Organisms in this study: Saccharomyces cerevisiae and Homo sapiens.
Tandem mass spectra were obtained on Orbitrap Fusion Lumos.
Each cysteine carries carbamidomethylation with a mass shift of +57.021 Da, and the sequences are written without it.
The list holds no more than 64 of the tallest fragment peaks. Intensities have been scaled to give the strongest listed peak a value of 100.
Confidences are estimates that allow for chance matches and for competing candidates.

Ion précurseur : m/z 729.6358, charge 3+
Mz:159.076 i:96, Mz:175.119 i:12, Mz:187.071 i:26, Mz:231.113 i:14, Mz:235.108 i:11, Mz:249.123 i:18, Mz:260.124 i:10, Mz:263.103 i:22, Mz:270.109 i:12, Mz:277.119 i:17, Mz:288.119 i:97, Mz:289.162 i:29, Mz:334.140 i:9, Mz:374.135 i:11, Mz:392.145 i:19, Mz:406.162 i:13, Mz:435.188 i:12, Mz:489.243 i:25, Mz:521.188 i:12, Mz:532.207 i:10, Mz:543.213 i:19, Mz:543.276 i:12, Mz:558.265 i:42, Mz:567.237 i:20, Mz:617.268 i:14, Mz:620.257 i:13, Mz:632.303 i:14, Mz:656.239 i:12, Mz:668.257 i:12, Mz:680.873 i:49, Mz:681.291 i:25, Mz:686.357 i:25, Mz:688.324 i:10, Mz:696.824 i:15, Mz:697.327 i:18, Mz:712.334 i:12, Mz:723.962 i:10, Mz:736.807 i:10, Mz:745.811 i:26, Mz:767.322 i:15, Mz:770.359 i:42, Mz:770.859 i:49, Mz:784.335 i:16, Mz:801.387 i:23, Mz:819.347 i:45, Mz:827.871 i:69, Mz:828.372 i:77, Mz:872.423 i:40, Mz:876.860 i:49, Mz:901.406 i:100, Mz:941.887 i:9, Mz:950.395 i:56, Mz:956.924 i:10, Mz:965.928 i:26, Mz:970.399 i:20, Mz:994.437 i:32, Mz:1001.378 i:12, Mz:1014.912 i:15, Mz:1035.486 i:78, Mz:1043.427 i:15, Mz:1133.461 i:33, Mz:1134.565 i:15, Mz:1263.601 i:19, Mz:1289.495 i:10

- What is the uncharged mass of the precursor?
  2185.886 Da = 3 × (m/z − 1.00728).

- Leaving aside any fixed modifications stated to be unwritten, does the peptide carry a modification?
  Yes. What should be reported: phosphorylation on S14.

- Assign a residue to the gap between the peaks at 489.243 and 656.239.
  The interval measures 166.996 and matches serine (S) with phosphorylation, residue mass 166.998.

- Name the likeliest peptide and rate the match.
  TGEFDFEEVYADKS(+79.97)AENR
Chance of being right: 99%

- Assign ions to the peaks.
  159.076 = b2, 175.119 = y1, 187.071 = internal GE, 235.108 = internal YA, 249.123 = internal EF-CO, 260.124 = a3, 263.103 = internal FD, 270.109 = b3-H2O, 277.119 = internal EF, 288.119 = b3, 289.162 = y2, 334.140 = internal GEF, 374.135 = internal EFD-H2O, 392.145 = internal EFD, 406.162 = internal FEE, 435.188 = b4, 489.243 = y4, 521.188 = internal DFEE, 532.207 = b5-H2O, 558.265 = y5-H3PO4, 567.237 = y9 2+, 632.303 = y11-H3PO4 2+, 656.239 = y5, 681.291 = y11 2+, 686.357 = y6-H3PO4, 696.824 = y12-H3PO4 2+, 697.327 = y12-H3PO4 2+ isotope, 723.962 = p-NH3 3+, 736.807 = y12-H2O 2+, 745.811 = y12 2+, 770.359 = y13-H3PO4 2+, 770.859 = y13-H3PO4 2+ isotope, 784.335 = y6, 801.387 = y7-H3PO4, 819.347 = y13 2+, 827.871 = y14-H3PO4 2+, 828.372 = y14-H3PO4 2+ isotope, 872.423 = y8-H3PO4, 876.860 = y14 2+, 901.406 = y15-H3PO4 2+, 941.887 = y15-NH3 2+, 950.395 = y15 2+, 965.928 = y16-H3PO4 2+, 970.399 = y8, 994.437 = y17-H3PO4 2+, 1014.912 = y16 2+, 1035.486 = y9-H3PO4, 1043.427 = y17 2+, 1133.461 = y9, 1134.565 = y10-H3PO4, 1263.601 = y11-H3PO4

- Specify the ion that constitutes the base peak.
  mz=901.406; ion=y15-H3PO4 2+; description=the last 15 residues (FDFEEVYADKSAENR), charge 2+ after loss of phosphoric acid

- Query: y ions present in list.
  y1, y2, y4, y5, y6, y8, y9, y11, y12, y13, y14, y15, y16 and y17.

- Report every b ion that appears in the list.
  b2, b3 and b4.